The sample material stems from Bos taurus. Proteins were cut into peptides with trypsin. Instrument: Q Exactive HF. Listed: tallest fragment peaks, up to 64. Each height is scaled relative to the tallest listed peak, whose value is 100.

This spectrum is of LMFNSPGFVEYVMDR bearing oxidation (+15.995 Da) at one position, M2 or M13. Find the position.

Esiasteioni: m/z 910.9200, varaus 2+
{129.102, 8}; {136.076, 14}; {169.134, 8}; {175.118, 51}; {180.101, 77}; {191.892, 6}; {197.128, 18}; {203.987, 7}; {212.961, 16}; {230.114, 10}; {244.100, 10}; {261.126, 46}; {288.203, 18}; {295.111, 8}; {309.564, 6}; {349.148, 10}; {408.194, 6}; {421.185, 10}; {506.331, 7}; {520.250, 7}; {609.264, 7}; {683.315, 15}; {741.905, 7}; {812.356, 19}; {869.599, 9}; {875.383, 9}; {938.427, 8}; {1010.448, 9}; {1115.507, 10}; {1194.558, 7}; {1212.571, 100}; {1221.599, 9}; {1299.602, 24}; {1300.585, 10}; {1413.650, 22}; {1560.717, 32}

Site assignment: M2 (LM(ox)FNSPGFVEYVMDR). The fragment evidence, b2 at 261.126, y10 at 1212.571 and y13 at 1560.717, agrees with M2 but not with M13.

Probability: 99%
Peak assignments: 136.076: immonium Y, 175.118: y1, 197.128: b2-CH4SO, 261.126: b2, 295.111: int(M(ox)F), 349.148: int(FNS), 408.194: b3, 421.185: y3, 520.250: y4, 609.264: b5, 683.315: y5, 812.356: y6, 1115.507: y9, 1194.558: y10-H2O, 1212.571: y10, 1299.602: y11, 1413.650: y12, 1560.717: y13